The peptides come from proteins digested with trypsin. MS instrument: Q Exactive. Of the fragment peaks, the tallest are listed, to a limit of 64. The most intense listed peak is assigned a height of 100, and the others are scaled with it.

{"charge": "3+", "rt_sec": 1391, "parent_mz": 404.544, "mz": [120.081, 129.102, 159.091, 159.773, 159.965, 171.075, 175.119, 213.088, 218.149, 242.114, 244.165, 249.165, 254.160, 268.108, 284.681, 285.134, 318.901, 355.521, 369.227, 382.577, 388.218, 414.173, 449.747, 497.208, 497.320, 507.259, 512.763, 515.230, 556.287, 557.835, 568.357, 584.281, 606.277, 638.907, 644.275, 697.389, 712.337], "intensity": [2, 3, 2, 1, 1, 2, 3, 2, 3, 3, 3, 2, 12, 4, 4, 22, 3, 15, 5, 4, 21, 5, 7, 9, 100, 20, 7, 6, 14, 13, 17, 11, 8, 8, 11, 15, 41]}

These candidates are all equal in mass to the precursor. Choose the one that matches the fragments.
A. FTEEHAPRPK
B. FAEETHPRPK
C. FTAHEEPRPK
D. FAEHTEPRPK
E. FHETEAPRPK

Option E: FHETEAPRPK. Matched b and y ions per candidate: 6 for A, 3 for B, 3 for C, 3 for D and 10 for E.

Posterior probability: 99%
Peaks accounted for:
* 120.081 = immonium F
* 129.102 = y1-H2O
* 244.165 = y2
* 249.165 = y4^2+
* 254.160 = int(PR)
* 284.681 = y5^2+
* 285.134 = b2
* 355.521 = y9^3+
* 414.173 = b3
* 497.208 = b4-H2O
* 497.320 = y4
* 515.230 = b4
* 568.357 = y5
* 644.275 = b5
* 697.389 = y6